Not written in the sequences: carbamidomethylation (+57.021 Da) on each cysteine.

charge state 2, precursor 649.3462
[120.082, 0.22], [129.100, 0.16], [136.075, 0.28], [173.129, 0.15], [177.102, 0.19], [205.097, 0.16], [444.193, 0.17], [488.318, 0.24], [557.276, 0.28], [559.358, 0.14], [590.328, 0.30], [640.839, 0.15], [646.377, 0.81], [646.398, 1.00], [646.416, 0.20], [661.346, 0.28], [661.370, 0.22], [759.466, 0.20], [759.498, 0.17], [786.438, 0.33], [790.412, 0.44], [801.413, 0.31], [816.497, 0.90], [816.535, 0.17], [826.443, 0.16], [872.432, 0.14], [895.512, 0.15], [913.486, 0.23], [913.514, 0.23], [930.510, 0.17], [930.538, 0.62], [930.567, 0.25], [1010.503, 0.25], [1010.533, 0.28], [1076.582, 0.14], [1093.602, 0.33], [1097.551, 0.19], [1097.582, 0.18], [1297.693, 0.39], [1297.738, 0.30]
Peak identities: 488.32 y_4, 559.36 y_5, 646.40 y_6, 759.47 y_7, 816.50 y_8, 930.54 y_9, 1093.60 y_10, 205.10 b_2, 1010.50 b_10, 913.51 y_9-NH3, 1076.58 y_10-NH3, 177.10 a_2, 640.84 prec-NH3^2, 1297.69 prec, 120.08 Imm-F, 136.08 Imm-Y
Interpretation: GFYNGISASLLR 0.99
Chemical formula: C59H92N16O17
Calculated mass: 1296.6826 Da
Mass error: -3.7 ppm
Explained intensity: 47%
Backbone bonds with an ion: 8 of 11
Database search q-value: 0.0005
From protein: Mitochondrial dicarboxylate carrier (A0A0K0E2A0)
Protein positions: 62-73
Observed mass: 1296.678 Da

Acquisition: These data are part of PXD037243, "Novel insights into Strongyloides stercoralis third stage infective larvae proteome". The sample is from Strongyloides stercoralis. Recorded for this sample: material: infective third-stage larvae (iL3); time: 3 days agar plate culture; extract: RapiGest SF in TEAB lysate, tryptic digest. Digestion enzyme: trypsin. The peptides were measured on TripleTOF 5600.